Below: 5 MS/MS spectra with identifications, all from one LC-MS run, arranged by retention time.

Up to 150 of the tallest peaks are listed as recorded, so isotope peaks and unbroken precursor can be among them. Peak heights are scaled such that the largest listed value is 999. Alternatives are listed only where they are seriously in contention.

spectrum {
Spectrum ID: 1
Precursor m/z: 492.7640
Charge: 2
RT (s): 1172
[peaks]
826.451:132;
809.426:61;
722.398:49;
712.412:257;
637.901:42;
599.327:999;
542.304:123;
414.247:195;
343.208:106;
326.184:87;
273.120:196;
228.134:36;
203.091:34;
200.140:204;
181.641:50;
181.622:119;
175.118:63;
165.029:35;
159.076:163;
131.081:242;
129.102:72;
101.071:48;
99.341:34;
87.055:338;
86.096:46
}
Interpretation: SANLGQAPAR, secure, 99%
Modifications: none
Elemental formula: C40H69N15O14
Calculated monoisotopic mass: 983.5148 Da
Explained intensity: 88%
Cleavages seen: 7 of 9
Ions assigned: 86.096 (immonium L/I), 87.055 (immonium N), 101.071 (immonium Q), 131.081 (a(2)), 159.076 (b(2)), 175.118 (y(1)), 200.140 (internal NL-28), 228.134 (internal NL), 273.120 (b(3)), 326.184 (y(3)-17), 343.208 (y(3)), 414.247 (y(4)), 542.304 (y(5)), 599.327 (y(6)), 712.412 (y(7)), 809.426 (y(8)-17), 826.451 (y(8))

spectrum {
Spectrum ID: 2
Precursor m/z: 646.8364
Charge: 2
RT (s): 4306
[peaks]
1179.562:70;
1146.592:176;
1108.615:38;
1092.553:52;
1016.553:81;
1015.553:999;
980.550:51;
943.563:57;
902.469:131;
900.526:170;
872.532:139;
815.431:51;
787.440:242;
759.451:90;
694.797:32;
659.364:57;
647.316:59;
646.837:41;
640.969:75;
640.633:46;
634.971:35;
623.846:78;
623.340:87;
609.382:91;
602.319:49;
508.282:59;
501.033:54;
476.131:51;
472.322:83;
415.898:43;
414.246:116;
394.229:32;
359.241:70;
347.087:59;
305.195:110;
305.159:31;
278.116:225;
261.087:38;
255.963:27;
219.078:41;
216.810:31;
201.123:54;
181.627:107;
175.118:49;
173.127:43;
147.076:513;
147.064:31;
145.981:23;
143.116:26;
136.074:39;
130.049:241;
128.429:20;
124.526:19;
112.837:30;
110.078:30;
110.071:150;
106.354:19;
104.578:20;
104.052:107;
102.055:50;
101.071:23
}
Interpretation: ISGRPLYLDMQ, secure, 99%
Modifications: none
Elemental formula: C57H93N15O17S
Calculated monoisotopic mass: 1291.6595 Da
Explained intensity: 64%
Cleavages seen: 7 of 10
Ions assigned: 101.071 (immonium Q), 104.052 (immonium M), 130.049 (y(1)-17), 136.074 (immonium Y), 147.076 (y(1)), 173.127 (a(2)), 201.123 (b(2)), 261.087 (y(2)-17), 278.116 (y(2)), 394.229 (b(7)^2+), 414.246 (b(4)), 508.282 (b(9)^2+), 602.319 (internal PLYLD), 646.837 (parent^2+), 759.451 (a(7)), 787.440 (b(7)), 872.532 (a(8)), 900.526 (b(8)), 1015.553 (b(9)), 1016.553 (b(9) isotope), 1092.553 (y(9)), 1146.592 (b(10)), 1179.562 (y(10))

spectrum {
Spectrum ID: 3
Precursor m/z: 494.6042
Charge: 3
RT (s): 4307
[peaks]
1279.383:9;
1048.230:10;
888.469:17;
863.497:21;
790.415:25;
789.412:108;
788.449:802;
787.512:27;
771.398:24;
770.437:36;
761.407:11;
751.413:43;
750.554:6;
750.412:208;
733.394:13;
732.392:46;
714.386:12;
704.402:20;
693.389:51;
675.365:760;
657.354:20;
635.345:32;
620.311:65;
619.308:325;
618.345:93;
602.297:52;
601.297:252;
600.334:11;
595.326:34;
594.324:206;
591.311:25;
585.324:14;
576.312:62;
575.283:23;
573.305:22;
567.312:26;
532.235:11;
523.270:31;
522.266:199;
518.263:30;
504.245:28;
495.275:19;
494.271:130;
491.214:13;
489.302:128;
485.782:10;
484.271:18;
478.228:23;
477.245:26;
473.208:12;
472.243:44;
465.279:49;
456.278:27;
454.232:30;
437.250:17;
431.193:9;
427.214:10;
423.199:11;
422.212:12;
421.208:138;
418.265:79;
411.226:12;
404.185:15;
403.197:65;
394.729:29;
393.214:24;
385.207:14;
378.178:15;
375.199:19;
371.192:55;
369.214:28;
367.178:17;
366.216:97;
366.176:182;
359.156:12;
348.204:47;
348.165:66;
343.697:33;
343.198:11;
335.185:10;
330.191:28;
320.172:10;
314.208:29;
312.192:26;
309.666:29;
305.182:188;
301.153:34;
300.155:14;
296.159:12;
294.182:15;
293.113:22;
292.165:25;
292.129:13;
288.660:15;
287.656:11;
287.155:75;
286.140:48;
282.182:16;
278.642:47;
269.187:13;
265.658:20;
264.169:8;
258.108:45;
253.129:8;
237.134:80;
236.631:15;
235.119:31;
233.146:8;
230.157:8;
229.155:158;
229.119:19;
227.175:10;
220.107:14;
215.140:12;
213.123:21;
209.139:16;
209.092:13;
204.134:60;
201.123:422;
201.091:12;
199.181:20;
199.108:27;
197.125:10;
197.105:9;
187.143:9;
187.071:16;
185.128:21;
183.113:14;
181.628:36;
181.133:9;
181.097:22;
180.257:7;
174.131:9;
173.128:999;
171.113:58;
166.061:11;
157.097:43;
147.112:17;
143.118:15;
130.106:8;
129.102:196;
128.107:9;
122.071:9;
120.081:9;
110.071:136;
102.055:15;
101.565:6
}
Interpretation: KYEPTIGVEVHPL, secure, 99%
Modifications: none
Elemental formula: C69H108N16O20
Calculated monoisotopic mass: 1480.7926 Da
Explained intensity: 33%
Cleavages seen: 10 of 12
Ions assigned: 102.055 (immonium E), 110.071 (immonium H), 229.155 (y(2)), 230.157 (y(2) isotope), 233.146 (y(4)^2+), 264.169 (a(2)), 286.140 (internal GVE), 288.660 (y(5)-18^2+), 292.165 (b(2)), 294.182 (internal PTI-18), 301.153 (b(5)-18^2+), 312.192 (internal PTI), 348.165 (internal EVH-18), 348.204 (y(3)-18), 366.176 (internal EVH), 366.216 (y(3)), 367.178 (internal EVH isotope), 369.214 (internal PTIG), 385.207 (internal GVEV), 393.214 (a(3)), 403.197 (b(3)-18), 404.185 (b(3)-17), 421.208 (b(3)), 422.212 (b(3) isotope), 465.279 (y(4)), 491.214 (internal YEPT), 518.263 (b(4)), 576.312 (y(5)-18), 591.311 (a(5)), 594.324 (y(5)), 595.326 (y(5) isotope), 601.297 (b(5)-18), 602.297 (b(5)-18 isotope), 619.308 (b(5)), 620.311 (b(5) isotope), 693.389 (y(6)), 714.386 (b(6)-18), 732.392 (b(6)), 733.394 (b(6) isotope), 750.412 (y(7)), 751.413 (y(7) isotope), 771.398 (b(7)-18), 789.412 (b(7)), 790.415 (b(7) isotope), 863.497 (y(8))

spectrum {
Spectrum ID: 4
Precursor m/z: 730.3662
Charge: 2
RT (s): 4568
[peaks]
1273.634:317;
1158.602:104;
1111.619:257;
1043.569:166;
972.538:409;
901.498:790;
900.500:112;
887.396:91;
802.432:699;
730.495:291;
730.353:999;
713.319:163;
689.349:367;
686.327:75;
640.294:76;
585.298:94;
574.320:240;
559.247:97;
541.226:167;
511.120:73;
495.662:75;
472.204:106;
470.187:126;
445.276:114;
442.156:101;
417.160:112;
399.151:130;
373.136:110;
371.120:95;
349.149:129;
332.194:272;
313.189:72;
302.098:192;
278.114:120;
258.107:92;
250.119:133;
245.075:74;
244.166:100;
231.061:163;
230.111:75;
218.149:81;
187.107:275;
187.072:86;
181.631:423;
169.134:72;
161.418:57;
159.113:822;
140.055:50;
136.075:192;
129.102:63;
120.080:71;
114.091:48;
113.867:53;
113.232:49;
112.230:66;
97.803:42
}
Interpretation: SVDDAAVIDELNAK, secure, 99%
Modifications: none
Elemental formula: C61H102N16O25
Calculated monoisotopic mass: 1458.7202 Da
Explained intensity: 60%
Cleavages seen: 11 of 13
Ions assigned: 129.102 (y(1)-18), 159.113 (a(2)), 187.072 (internal DA), 187.107 (b(2)), 218.149 (y(2)), 231.061 (internal DD), 245.075 (internal DE), 258.107 (internal DAA), 302.098 (internal DDA), 332.194 (y(3)), 373.136 (internal DDAA), 399.151 (b(4)-18), 417.160 (b(4)), 445.276 (y(4)), 470.187 (b(5)-18), 472.204 (internal DELN), 541.226 (b(6)-18), 559.247 (b(6)), 574.320 (y(5)), 640.294 (b(7)-18), 689.349 (y(6)), 802.432 (y(7)), 901.498 (y(8)), 972.538 (y(9)), 1043.569 (y(10)), 1158.602 (y(11)), 1273.634 (y(12))

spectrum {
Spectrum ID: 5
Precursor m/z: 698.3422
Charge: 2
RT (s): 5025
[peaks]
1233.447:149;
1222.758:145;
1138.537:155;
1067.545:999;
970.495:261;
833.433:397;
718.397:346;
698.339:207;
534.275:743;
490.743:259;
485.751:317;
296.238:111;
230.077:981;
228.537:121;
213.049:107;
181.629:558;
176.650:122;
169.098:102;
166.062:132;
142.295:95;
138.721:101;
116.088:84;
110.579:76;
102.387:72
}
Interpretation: DNVPHDWLFPR, secure, 99%
Modifications: none
Elemental formula: C65H90N18O17
Calculated monoisotopic mass: 1394.6731 Da
Explained intensity: 63%
Cleavages seen: 5 of 10
Ions assigned: 213.049 (b(2)-17), 230.077 (b(2)), 485.751 (y(7)^2+), 534.275 (y(8)^2+), 718.397 (y(5)), 833.433 (y(6)), 970.495 (y(7)), 1067.545 (y(8))

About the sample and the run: Taxon: Arabidopsis thaliana. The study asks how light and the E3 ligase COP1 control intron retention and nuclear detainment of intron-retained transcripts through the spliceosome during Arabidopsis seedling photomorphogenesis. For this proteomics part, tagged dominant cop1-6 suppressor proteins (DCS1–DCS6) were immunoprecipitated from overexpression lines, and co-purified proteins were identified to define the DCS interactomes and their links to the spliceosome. Sample details: genotype: DCS1 overexpression (YFP tag); treatment: immunoprecipitation bait DCS1 (YFP tag). Protease used: trypsin. Note that the data were acquired on Orbitrap Fusion with HCD fragmentation.